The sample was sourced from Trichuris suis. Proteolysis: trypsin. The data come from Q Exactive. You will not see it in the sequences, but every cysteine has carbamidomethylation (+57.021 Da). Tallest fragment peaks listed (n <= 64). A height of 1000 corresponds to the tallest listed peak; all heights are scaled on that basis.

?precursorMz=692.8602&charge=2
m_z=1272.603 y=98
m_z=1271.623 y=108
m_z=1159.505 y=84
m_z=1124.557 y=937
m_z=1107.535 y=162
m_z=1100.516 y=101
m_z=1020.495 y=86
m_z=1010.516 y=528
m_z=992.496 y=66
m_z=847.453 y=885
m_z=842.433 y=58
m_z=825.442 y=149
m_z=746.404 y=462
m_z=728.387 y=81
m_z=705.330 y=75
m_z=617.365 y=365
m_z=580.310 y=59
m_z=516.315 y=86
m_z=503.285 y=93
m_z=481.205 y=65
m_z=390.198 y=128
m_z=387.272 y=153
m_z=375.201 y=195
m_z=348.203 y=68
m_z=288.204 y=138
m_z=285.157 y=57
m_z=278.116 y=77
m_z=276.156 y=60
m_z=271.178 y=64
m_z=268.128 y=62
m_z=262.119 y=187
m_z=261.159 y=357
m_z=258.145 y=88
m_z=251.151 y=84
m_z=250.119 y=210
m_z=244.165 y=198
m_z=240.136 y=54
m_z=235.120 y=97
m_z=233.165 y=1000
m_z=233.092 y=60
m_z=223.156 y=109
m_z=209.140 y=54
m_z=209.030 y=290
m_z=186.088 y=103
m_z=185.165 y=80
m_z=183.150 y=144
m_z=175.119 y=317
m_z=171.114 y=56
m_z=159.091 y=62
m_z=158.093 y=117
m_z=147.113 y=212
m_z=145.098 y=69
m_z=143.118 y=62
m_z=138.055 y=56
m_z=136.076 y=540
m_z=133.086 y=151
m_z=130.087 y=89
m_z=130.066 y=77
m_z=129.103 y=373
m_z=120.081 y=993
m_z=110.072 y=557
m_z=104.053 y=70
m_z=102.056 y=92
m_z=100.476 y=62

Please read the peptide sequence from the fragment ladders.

The precursor has m/z 692.8602 and charge 2+, which gives a neutral mass of 1383.706 Da.

y ladder, read from the C-terminal end, beginning with water plus a proton (19.018):
y1 175.119: +156.101 = R
y2 288.204: +113.085 = L/I
y3 387.272: +99.068 = V
y4 516.315: +129.043 = E
y5 617.365: +101.050 = T
y6 746.404: +129.039 = E
y7 847.453: +101.049 = T
y8 1010.516: +163.063 = Y
y9 1124.557: +114.041 = N
y10 1271.623: +147.066 = F
Gap between the last y ion and the whole peptide (MH+): 113.09 = L/I

b series (read from the N-terminus; start 1.007, a proton):
b2 261.159: +260.152 = a gap that could be F + L/I
b3 375.201: +114.042 = N

Sequence matched: LFNYTETEVLR (theoretical mass 1383.703 Da). These steps cannot tell L from I.

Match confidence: high, 99%
Peaks accounted for:
- 175.119: y1
- 288.204: y2
- 387.272: y3
- 516.315: y4
- 617.365: y5
- 746.404: y6
- 847.453: y7
- 1010.516: y8
- 1124.557: y9
- 1271.623: y10
- 261.159: b2
- 375.201: b3
- 158.093: y1-NH3
- 271.178: y2-NH3
- 1107.535: y9-NH3
- 233.165: a2
- 250.119: internal NY-CO
- 262.119: internal FN
- 278.116: internal NY
- 102.056: imm E
- 120.081: imm F
- 136.076: imm Y